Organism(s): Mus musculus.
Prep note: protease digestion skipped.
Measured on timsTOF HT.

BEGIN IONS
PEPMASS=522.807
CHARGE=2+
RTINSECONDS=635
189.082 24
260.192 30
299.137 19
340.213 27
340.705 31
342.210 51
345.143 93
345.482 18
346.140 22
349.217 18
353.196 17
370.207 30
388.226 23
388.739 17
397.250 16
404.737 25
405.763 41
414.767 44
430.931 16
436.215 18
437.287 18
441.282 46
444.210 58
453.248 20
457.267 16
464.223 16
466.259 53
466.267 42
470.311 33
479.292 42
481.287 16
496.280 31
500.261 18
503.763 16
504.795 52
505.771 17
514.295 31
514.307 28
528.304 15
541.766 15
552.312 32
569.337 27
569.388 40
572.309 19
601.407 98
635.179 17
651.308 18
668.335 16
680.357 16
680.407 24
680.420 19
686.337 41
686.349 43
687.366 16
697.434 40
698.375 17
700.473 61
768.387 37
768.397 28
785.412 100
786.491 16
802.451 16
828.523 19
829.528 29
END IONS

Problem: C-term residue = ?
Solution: L/I = leucine or isoleucine.

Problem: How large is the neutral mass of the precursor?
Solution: First m/z − 1.00728, then × 2: 1043.599 Da.

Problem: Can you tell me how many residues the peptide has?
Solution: 9 residues long.

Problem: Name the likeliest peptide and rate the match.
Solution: SEQVKNVKL
Match confidence: very strong, 99%
Could also be: none

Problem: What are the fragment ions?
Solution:
mz,ion
260.192,y2
345.143,b3
414.767,y7 2+
441.282,int(VKNV)
444.210,b4
457.267,b8 2+
470.311,int(KNVK)
479.292,y8 2+
514.295,p-NH3 2+
572.309,b5
601.407,y5
668.335,b6-H2O
686.349,b6
700.473,y6
768.387,b7-NH3
785.412,b7
828.523,y7

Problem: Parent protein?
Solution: Peptidyl-prolyl cis-trans isomerase FKBP3 (Fkbp3, Q62446), residues 82 to 90.

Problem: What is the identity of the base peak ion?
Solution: Assignment for m/z 785.412: b7, i.e. the first 7 residues (SEQVKNV), charge 1+.

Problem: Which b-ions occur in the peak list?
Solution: b3, b4, b5, b6, b7 and b8.

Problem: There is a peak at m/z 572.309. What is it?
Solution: m/z 572.309 is labelled b5, which refers to the first 5 residues (SEQVK), charge 1+.